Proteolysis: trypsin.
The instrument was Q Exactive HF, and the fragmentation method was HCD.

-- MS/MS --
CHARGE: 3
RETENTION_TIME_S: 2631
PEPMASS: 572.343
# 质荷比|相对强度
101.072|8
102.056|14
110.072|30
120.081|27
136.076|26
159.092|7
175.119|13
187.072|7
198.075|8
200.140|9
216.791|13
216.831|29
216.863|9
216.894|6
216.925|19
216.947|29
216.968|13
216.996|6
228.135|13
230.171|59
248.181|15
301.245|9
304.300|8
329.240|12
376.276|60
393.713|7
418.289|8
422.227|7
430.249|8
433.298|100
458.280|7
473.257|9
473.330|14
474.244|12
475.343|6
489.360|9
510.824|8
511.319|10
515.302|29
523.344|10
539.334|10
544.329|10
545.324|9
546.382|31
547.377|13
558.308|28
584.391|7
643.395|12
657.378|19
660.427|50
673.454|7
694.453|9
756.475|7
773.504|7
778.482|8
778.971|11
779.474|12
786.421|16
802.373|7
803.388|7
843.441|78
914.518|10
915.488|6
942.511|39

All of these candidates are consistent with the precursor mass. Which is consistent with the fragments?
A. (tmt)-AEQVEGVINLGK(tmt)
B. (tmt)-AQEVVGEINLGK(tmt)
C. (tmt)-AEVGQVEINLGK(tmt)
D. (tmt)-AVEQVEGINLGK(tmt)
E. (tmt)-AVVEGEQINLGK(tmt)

Choice A, (tmt)-AEQVEGVINLGK(tmt). Tally of matched b and y ions: 12 for A, 8 for B, 8 for C, 7 for D and 7 for E.

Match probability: 0.99
Fragment matches: 376.276 [y1+]; 433.298 [y2+]; 546.382 [y3+]; 660.427 [y4+]; 773.504 [y5+]; 643.395 [y10++]; 430.249 [b2+]; 558.308 [b3+]; 657.378 [b4+]; 786.421 [b5+]; 843.441 [b6+]; 942.511 [b7+]; 756.475 [y5-NH3+]; 914.518 [a7+]; 187.072 [internal EG]; 200.140 [internal QV-CO]; 228.135 [internal QV]; 101.072 [imm Q]; 102.056 [imm E]; 230.171 [whole tag]